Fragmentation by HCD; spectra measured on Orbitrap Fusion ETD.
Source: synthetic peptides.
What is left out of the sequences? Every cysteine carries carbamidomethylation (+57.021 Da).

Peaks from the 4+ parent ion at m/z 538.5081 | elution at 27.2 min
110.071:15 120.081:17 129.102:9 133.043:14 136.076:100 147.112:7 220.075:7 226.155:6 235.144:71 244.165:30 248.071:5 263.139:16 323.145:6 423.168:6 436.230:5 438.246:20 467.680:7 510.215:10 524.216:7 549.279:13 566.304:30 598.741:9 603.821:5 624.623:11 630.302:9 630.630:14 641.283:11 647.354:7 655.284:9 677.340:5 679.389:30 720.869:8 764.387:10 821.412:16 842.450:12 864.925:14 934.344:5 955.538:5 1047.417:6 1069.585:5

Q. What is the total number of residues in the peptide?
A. Its length is 18 residues.

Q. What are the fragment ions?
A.
* 147.112 = y(1) +K
* 244.165 = y(2) +P
* 438.246 = y(4) +GH
* 566.304 = y(5) +Q
* 679.389 = y(6) +L
* 842.450 = y(7) +Y
* 955.538 = y(8) +L
* 1069.585 = y(9) +N
* 603.821 = y(10)^2 +H
* 720.869 = y(12)^2 +FS
* 764.387 = y(13)^2 +S
* 821.412 = y(14)^2 +N
* 864.925 = y(15)^2 +S
* 630.302 = y(16)^3 +C
* 263.139 = b(2) +YV
* 423.168 = b(3) +C
* 598.741 = b(10)^2
* 655.284 = b(11)^2 +L
* 129.102 = y(1)-18
* 226.155 = y(2)-18
* 549.279 = y(5)-17
* 235.144 = a(2)
* 220.075 = int. CS-28
* 248.071 = int. CS
* 323.145 = int. QGH
* 436.230 = int. LQGH
* 110.071 = imm. H
* 120.081 = imm. F
* 133.043 = imm. C(cam)
* 136.076 = imm. Y
* 630.630 = y(16)^3 13C

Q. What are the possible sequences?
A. YVCSNSFSHNLYLQGHPK
Probability correct: 0.99
Other contenders: none

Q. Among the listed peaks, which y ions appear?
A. y1, y2, y4, y5, y6, y7, y8, y9, y10, y12, y13, y14, y15 and y16.

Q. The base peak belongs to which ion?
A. The peak at m/z 136.076 is the ion imm. Y, which here means the immonium ion of tyrosine.

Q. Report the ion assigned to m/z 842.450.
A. What appears at m/z 842.450 is y(7), namely the last 7 residues (YLQGHPK), charge 1+.

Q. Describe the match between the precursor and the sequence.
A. By calculation the m/z is 538.5074, which means an error of +1.4 ppm.